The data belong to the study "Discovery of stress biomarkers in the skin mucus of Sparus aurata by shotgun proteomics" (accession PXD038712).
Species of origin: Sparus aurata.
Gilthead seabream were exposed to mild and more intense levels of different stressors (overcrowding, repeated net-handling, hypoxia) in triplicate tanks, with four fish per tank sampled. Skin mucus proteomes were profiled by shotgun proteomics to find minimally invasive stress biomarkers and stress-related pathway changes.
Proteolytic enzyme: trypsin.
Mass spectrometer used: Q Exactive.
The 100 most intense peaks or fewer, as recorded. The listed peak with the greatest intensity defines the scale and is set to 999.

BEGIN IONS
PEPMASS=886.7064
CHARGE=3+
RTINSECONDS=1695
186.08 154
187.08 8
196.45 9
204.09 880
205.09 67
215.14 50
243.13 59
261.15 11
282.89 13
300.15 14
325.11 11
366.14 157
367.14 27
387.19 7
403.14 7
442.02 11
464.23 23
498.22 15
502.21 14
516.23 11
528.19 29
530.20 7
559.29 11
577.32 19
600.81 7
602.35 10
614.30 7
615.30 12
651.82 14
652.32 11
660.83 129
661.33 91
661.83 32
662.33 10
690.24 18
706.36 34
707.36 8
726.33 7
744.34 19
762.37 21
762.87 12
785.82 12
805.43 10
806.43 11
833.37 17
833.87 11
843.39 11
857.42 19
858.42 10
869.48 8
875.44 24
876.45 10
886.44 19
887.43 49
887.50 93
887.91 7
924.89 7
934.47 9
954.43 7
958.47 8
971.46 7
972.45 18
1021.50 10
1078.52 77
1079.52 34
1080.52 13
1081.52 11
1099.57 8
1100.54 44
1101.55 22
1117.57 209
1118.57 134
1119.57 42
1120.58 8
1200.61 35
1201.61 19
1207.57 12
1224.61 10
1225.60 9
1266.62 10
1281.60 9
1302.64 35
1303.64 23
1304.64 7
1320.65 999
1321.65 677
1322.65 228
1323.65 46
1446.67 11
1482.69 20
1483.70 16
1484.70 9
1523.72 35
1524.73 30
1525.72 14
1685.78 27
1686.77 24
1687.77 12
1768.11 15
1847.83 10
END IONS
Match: LEGSEVELN(HexNAc2Hex7)K (0.90)
Mods: an N-glycan of composition HexNAc2Hex7 on N9 | Formula: C105H176N14O64 | Monoisotopic mass: 2657.0948 Da | Matched intensity: 81% | Bonds covered: 6 of 9 | Order taken from the database: L1-E2, S4-E5, N9-K10
Ions assigned: 186.08 (ox HexNAc-H2O), 187.08 (ox HexNAc-H2O iso1), 204.09 (ox HexNAc), 205.09 (ox HexNAc iso1), 215.14 (a2), 243.13 (b2), 261.15 (y2), 300.15 (b3), 366.14 (ox HexHexNAc), 367.14 (ox HexHexNAc iso1), 403.14 (int. EGSE), 498.22 (b5-H2O), 516.23 (b5), 528.19 (ox Hex2HexNAc), 559.29 (Y0^2), 615.30 (b6), 660.83 (Y1^2), 661.33 (Y1^2 iso1), 661.83 (Y1^2 iso2), 662.33 (Y1^2 iso3), 744.34 (b7), 762.37 (Y2^2), 762.87 (Y2^2 iso1), 843.39 (Y3^2), 857.42 (b8), 858.42 (b8 iso1), 875.44 (y8), 876.45 (y8 iso1), 1117.57 (Y0), 1118.57 (Y0 iso1), 1119.57 (Y0 iso2), 1120.58 (Y0 iso3), 1320.65 (Y1), 1321.65 (Y1 iso1), 1322.65 (Y1 iso2), 1323.65 (Y1 iso3), 1523.72 (Y2), 1524.73 (Y2 iso1), 1525.72 (Y2 iso2), 1685.78 (Y3), 1686.77 (Y3 iso1), 1687.77 (Y3 iso2)